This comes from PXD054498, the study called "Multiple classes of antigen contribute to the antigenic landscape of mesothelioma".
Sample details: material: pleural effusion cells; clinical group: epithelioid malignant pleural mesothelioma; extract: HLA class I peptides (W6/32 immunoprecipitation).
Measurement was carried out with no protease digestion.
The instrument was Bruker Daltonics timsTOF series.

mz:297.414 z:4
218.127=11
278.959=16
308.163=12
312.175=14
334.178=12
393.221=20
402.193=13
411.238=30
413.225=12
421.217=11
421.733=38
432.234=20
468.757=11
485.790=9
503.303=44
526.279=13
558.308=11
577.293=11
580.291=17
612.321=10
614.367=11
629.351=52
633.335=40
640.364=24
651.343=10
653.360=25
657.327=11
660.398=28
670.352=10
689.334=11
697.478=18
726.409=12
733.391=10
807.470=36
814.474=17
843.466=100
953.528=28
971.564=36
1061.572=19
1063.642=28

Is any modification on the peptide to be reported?
No, nothing to report.

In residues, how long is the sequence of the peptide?
A total of 10 residues.

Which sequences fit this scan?
DTKGRFAVHR, probability 0.99

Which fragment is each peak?
308.163 (internal AVH) | 312.175 (y2) | 393.221 (y6++) | 402.193 (b4) | 411.238 (y3) | 413.225 (y7-NH3++) | 421.733 (y7++) | 432.234 (internal GRFA) | 485.790 (y8++) | 558.308 (b5) | 612.321 (y5-NH3) | 629.351 (y5) | 953.528 (y8-NH3)

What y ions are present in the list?
y2, y3, y5, y6, y7 and y8.

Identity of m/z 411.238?
The peak at m/z 411.238 is the ion y3, which here means the last 3 residues (VHR), charge 1+.